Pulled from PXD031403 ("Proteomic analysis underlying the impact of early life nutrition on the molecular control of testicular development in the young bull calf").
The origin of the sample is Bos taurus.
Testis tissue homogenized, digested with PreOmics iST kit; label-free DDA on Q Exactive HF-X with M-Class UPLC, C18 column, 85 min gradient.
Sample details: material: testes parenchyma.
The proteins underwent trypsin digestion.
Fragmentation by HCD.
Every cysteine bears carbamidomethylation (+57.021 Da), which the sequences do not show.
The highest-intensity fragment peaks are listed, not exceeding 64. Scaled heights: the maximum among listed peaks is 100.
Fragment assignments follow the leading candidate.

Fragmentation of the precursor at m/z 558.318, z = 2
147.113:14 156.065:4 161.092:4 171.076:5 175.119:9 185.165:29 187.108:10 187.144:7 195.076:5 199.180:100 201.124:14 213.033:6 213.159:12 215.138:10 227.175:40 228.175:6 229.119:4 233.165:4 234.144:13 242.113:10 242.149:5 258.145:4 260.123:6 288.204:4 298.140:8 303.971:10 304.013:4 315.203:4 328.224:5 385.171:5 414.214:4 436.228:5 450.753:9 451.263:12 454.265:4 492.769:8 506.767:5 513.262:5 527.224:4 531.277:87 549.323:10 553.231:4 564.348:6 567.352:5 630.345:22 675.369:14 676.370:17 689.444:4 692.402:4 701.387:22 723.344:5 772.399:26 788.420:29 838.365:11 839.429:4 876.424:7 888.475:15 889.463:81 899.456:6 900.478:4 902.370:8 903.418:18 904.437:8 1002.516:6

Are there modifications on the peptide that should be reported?
No, nothing to report.

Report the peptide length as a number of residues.
11 amino acid residues.

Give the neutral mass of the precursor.
1114.621 Da = 2 × (m/z − 1.00728).

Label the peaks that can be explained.
199.180 a2 | 531.277 y5 | 889.463 y9 | 227.175 b2 | 788.420 y8 | 630.345 y6 | 701.387 y7 | 147.113 y1 | 234.144 y2 | 242.113 TSA-H2O internal | 215.138 LT internal | 298.140 PAE internal | 492.769 y10-H2O++ | 187.144 LT-CO internal | 260.123 TSA internal | 385.171 PAES internal | 328.224 b3 | 513.262 y5-H2O | 436.228 y9-H2O++ | 567.352 b6-H2O | 258.145 SAV internal

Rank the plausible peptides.
LLTSAVPAESK (99%)

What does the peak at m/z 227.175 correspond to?
m/z 227.175 is assigned as b2, that is, the first 2 residues (LL), charge 1+.

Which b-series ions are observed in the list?
b2 and b3.

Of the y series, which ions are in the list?
y1, y2, y5, y6, y7, y8 and y9.